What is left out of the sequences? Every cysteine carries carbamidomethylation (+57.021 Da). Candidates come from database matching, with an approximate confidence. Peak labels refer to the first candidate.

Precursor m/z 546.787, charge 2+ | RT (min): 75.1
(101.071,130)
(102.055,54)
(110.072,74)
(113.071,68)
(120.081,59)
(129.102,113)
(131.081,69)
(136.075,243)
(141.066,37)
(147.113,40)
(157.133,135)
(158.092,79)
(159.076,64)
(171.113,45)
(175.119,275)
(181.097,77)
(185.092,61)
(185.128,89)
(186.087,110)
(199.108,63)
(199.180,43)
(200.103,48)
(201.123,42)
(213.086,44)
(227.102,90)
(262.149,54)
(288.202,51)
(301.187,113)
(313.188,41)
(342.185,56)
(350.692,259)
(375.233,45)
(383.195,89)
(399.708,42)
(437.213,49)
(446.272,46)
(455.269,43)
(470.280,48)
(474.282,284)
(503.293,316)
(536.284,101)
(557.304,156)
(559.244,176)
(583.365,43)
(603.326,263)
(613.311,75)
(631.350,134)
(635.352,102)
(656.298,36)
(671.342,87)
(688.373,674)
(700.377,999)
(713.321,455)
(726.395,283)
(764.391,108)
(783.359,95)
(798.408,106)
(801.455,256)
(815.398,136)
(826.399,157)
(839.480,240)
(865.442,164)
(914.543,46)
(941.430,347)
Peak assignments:
- a2, 101.07
- imm(E), 102.06
- imm(F), 120.08
- y1-NH3, 158.09
- y1, 175.12
- y3, 437.21
- y4, 536.28
- y5, 635.35
- y6, 764.39
- y7, 865.44
Call: AGVTEVVFDR, probable
Modifications: none | Elemental formula: C48H77N13O16 | Calculated monoisotopic mass: 1091.5611 Da | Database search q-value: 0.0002 | Measured neutral mass: 1091.559 Da | Residues the ladder does not order: A1-V3, F8-D9
Probably co-isolated: GTERDPGLDPEWIR [z=3] - b2 159.08, y2 288.20, y3 474.28, b5 559.24, y4 603.33, b6 656.30, y5 700.38, b7 713.32, b9 941.43

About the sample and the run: Protease for the digest: trypsin. The spectra come from Orbitrap Exploris 480, and fragmentation was by HCD.